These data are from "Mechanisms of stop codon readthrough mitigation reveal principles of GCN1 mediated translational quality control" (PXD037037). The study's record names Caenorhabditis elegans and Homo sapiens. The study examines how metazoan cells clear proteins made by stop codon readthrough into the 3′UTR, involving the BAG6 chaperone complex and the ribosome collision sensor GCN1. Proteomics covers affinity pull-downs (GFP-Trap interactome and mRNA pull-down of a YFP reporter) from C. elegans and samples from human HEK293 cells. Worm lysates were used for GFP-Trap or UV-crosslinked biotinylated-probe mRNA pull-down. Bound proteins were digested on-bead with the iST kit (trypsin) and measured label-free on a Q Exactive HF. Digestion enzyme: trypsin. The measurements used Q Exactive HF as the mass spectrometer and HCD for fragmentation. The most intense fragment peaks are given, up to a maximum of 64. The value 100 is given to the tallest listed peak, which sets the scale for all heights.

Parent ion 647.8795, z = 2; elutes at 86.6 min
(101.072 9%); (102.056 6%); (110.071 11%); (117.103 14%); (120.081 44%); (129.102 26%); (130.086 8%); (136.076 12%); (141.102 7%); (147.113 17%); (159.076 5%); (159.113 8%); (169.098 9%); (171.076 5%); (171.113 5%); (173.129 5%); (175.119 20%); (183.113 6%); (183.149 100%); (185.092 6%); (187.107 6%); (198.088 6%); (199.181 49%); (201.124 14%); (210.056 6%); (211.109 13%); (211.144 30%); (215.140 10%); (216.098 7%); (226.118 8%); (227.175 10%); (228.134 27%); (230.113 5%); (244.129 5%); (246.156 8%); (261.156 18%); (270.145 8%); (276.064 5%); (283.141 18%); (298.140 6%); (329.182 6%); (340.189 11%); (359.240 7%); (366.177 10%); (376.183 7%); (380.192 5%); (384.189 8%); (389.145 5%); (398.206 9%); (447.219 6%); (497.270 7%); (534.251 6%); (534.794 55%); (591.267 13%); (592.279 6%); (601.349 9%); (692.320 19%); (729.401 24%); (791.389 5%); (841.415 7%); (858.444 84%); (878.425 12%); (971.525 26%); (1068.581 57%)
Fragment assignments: [(101.072, "imm(Q)"), (102.056, "imm(E)"), (175.119, "y1"), (199.181, "a2"), (227.175, "b2"), (246.156, "y2"), (340.189, "internal PIE"), (359.240, "y3"), (534.794, "y9 2+"), (729.401, "y6"), (841.415, "y7-NH3"), (858.444, "y7"), (971.525, "y8"), (1068.581, "y9")]
Match: IIPIEQNQLAR
Certainty: 99%
Molecular formula: C57H99N17O17 | Mass error: +3.1 ppm | Explained intensity: 38% | Bond coverage: 7 of 10 | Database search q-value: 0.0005 | Protein match: B-box type zinc finger protein ncl-1 (ncl-1, P34611) | Protein positions: 463-473